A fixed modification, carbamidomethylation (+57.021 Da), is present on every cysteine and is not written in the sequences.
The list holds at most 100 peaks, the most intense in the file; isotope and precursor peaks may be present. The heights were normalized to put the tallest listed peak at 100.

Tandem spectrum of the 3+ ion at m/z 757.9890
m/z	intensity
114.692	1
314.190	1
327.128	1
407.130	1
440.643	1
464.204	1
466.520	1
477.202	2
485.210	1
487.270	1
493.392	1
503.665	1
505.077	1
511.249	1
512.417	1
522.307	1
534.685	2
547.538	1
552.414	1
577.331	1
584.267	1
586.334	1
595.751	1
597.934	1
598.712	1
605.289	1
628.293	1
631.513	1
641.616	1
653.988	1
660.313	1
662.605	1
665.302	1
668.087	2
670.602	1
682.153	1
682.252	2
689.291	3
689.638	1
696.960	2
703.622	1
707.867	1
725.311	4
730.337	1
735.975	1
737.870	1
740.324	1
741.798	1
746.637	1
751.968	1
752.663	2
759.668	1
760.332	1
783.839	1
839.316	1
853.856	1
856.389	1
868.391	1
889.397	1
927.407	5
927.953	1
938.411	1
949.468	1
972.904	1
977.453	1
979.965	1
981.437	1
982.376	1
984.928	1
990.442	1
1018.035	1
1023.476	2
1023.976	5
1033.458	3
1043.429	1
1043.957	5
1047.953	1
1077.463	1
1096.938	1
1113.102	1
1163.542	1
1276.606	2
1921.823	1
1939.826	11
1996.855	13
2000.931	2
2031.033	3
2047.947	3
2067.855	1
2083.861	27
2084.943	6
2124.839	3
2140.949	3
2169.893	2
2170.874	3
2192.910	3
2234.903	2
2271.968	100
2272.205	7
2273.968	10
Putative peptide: TSSGSGSGFFDQHFSQPFSVK with a calcium ion in place of two protons (+37.947 Da) (unlocalised) - 40%; else another sequence or form - 60%
Observed mass: 2270.945 Da
Peak labels: parent = 2271.968, y19 = 2083.861, y18 = 1996.855, y17 = 1939.826, y20 = 2170.874, y19-H2O++ = 1033.458, b6 = 477.202, y5 = 577.331, y17-H2O = 1921.823, y20-NH3++ = 1077.463, b16-H2O++ = 839.316, y15-H2O++ = 889.397

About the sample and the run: This sample is of Flavobacterium johnsoniae origin. The enzyme used for digestion was trypsin. Which instrument? timsTOF Pro.